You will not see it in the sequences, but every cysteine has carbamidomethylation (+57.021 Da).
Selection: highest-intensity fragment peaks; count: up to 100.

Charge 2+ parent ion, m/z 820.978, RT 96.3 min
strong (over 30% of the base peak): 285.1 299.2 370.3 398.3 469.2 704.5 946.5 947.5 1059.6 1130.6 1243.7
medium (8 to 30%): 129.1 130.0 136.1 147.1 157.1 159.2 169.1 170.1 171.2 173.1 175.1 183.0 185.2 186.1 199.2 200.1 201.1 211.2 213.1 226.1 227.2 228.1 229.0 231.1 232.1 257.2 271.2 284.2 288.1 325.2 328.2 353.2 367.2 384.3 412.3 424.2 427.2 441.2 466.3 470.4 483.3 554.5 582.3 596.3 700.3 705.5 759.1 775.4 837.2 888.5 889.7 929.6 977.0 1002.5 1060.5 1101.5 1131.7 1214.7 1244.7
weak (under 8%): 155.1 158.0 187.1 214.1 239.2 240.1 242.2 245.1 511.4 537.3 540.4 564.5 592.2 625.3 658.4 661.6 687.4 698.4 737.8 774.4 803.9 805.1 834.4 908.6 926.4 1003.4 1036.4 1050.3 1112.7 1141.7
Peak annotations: y1 +R at 175.1; y6 at 704.5; y7 +A at 775.4; y9 +GN at 946.5; y10 +I at 1059.6; y11 +A at 1130.6; y12 +L at 1243.7; b2 +LG at 171.2; b3 +G at 228.1; b4 +A at 299.2; b5 +V at 398.3; b6 +L at 511.4; b7 +A at 582.3; y1-H2O at 157.1; y6-NH3 at 687.4; y11-H2O at 1112.7; y14-H2O 2+ at 698.4; a4 at 271.2; a5 at 370.3; a6 at 483.3; a7 at 554.5; y6 M+1 at 705.5; y9 M+1 at 947.5; y10 M+1 at 1060.5; y11 M+1 at 1131.7; y12 M+1 at 1244.7
Plausible peptides:
- LGGAVLAIGNAPTALFR [secure, 98%]
Modifications: none
Calculated monoisotopic mass: 1639.9410 Da
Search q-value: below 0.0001
Source protein: Precorrin-8X methylmutase (MSMEG_3872, A0QZ25)
Residues: 126-142
Organism: Mycolicibacterium smegmatis
Measured neutral mass: 1639.941 Da

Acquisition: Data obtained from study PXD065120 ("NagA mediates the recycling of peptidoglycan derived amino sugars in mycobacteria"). Organism: Mycolicibacterium smegmatis. The sample: material: whole cells; medium: Middlebrook 7H9; time: mid-exponential phase (OD600 0.8); genotype: nagA deletion mutant. Digestion protease: trypsin. Which instrument? Orbitrap Fusion. Fragment tolerance: 0.5 m/z.